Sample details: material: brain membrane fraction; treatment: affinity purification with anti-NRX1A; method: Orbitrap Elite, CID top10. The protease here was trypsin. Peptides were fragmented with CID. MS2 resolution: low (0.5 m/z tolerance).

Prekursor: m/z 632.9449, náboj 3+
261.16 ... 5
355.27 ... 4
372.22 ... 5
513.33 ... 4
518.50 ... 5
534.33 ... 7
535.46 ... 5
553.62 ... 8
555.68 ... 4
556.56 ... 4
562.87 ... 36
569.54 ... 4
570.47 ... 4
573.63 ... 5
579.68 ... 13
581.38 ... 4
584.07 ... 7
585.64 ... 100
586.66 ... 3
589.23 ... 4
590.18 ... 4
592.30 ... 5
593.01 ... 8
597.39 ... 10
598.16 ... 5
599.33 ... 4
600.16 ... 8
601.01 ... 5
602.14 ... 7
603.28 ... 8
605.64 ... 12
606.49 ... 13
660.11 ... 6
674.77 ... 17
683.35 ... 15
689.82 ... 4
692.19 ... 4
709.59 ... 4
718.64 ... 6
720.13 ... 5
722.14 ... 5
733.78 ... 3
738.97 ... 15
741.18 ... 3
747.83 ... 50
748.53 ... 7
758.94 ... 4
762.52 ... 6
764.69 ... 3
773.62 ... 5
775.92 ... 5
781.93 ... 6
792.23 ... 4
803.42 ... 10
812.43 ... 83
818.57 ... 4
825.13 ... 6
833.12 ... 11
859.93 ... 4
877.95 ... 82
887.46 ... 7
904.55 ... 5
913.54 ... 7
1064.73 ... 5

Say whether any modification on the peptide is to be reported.
Yes, list carbamidomethylation on C10.

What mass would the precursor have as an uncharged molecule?
1895.813 Da = 3 × (m/z − 1.00728).

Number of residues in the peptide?
16 residues.

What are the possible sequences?
AAMEEQLGTC[Carbamidomethyl]QDMEKR
Match confidence: secure, 99%
Next best: none

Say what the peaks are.
534.33 (y8²⁺); 562.87 (y9²⁺); 579.68 (y14-H2O³⁺); 585.64 (y14³⁺); 674.77 (y11-NH3²⁺ or y11-H2O²⁺); 683.35 (y11²⁺); 738.97 (y12-H2O²⁺); 747.83 (y12²⁺); 803.42 (y13-H2O²⁺); 812.43 (y13²⁺); 877.95 (y14²⁺)

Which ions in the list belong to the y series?
y8, y9, y11, y12, y13 and y14.